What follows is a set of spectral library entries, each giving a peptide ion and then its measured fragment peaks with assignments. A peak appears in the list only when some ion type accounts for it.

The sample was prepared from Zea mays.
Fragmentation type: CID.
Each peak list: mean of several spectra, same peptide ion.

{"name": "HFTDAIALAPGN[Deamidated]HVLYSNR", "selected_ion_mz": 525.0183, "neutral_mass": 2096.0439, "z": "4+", "mass_to_charge": [376.186,407.156,506.221,530.754,531.261,539.250,544.241,554.229,570.768,571.278,572.239,579.276,635.303,652.330,657.322,685.317,734.368,751.403,756.359,888.455,986.462,1157.551], "height": [21,20,16,13,16,40,28,7,12,8,93,19,18,95,19,100,10,82,50,76,8,10], "assignment": ["y3","internal-PGN[Deamidated]H","internal-PGN[Deamidated]HV","y9 2+","y9 2+ M+1","y4","a5","b5-H2O","y10-NH3 2+","y16 3+","b5","y10 2+","y5-NH3","y5","a6","b6","y6-NH3","y6","b7","y7","y8-NH3","y10"]}
How sure: 0.99

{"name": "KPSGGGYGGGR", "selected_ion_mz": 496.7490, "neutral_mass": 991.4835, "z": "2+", "mass_to_charge": [226.148,295.176,432.691,488.220,488.728,509.244,623.283,680.293,681.305,749.310,767.327,846.357,864.377,865.391], "height": [6,8,16,25,6,6,10,30,6,6,52,6,100,33], "assignment": ["b2","b3-H2O","y10 2+","p-NH3 2+","p-NH3 2+ M+1","y5","y7","y8","y8 M+1","y9-H2O","y9","y10-H2O","y10","y10 M+1"]}
How sure: 0.99